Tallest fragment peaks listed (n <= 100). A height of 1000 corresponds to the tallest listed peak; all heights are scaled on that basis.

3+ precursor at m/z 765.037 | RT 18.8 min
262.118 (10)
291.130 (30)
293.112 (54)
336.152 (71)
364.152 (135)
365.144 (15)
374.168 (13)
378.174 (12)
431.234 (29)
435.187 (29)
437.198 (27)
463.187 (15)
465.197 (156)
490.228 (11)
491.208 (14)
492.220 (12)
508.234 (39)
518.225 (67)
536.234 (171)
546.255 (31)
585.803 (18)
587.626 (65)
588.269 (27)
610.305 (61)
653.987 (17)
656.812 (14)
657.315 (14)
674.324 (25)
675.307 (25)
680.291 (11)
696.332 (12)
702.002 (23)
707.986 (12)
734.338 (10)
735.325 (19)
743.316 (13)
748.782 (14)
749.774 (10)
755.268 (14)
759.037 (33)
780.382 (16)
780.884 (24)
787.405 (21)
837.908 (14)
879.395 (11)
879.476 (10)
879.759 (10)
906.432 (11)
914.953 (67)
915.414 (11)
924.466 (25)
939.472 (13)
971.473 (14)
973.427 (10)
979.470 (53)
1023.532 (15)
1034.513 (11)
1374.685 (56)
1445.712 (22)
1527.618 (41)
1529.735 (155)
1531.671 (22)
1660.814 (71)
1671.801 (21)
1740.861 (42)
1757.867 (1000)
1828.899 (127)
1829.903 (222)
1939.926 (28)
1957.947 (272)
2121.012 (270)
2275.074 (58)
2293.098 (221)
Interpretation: TAYEAPTNAGFFVHLQDAQGR (almost certain)
PTMs: none
Chemical formula: C102H149N29O32
Calculated monoisotopic mass: 2292.0923 Da
Cleavages seen: 15 of 20
Source protein: OmpA/MotB domain protein (Amuc_0682, B2UPY4)
Residues: 252-272
Protein's organism: Akkermansia muciniphila
Measured neutral mass: 2292.089 Da
Peak assignments:
m/z 293.112: internal YE
m/z 336.152: b3
m/z 364.152: internal AYE
m/z 431.234: y4
m/z 435.187: internal AYEA
m/z 465.197: b4
m/z 518.225: b5-H2O
m/z 536.234: b5
m/z 546.255: y5
m/z 585.803: y10(2+)
m/z 674.324: y6
m/z 734.338: b7
m/z 759.037: precursor-H2O(3+)
m/z 780.382: y14(2+)
m/z 780.884: y14(2+) isotope
m/z 787.405: y7
m/z 906.432: y17-NH3(2+)
m/z 914.953: y17(2+)
m/z 924.466: y8
m/z 979.470: y18(2+)
m/z 1023.532: y9
m/z 1374.685: y12
m/z 1445.712: y13
m/z 1660.814: y15
m/z 1740.861: y16-NH3
m/z 1757.867: y16
m/z 1828.899: y17
m/z 1829.903: y17 isotope
m/z 1939.926: y18-H2O
m/z 1957.947: y18
m/z 2121.012: y19
m/z 2293.098: precursor

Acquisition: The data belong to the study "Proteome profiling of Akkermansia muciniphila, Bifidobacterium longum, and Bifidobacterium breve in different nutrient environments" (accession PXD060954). Sample species: Akkermansia muciniphila ATCC BAA-835. The study asks how glycans shape growth and protein expression of Akkermansia muciniphila, Bifidobacterium breve and Bifidobacterium longum in monoculture and pairwise co-culture. Cultures were grown anaerobically for 24 h in BHI base medium alone or with glucose + N-acetylglucosamine, mucin or arabinoxylan, with three biological replicates each, and analysed by label-free proteomics. Conditions of this sample: strain: ATCC BAA-835; treatment: monoculture; medium: BHI base medium; material: cell pellet; time: 24 h. Proteolytic enzyme: trypsin. The experiment used timsTOF Pro as its mass spectrometer.